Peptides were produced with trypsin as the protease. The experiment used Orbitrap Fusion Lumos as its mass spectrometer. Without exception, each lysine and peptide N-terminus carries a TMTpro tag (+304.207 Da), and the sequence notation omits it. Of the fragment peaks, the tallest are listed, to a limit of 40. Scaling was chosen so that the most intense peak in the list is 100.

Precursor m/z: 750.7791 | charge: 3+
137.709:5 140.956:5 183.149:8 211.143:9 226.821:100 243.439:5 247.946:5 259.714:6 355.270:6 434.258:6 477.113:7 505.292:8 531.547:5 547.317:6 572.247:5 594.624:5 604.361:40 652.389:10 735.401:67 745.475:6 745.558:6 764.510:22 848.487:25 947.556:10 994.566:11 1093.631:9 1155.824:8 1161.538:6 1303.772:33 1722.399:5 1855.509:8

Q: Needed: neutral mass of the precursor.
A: Taking the proton mass 1.00728 off the m/z and then multiplying by 3 gives 2249.315 Da.

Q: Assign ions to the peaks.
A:
183.149	internal PI-CO
211.143	internal PI
434.258	b1
505.292	b2
547.317	y9 2+
604.361	b3
652.389	y11 2+
735.401	b4
764.510	y6
848.487	b5
947.556	b6
994.566	y8
1093.631	y9
1303.772	y11

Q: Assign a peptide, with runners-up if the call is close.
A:
#1 EAVMIVPIVDDHLILIR [0.99]

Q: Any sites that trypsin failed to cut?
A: None were missed.

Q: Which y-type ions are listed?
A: y6, y8, y9 and y11.

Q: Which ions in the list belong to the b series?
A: b1, b2, b3, b4, b5 and b6.

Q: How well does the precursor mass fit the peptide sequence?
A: Expected m/z 750.7787; deviation +0.6 ppm.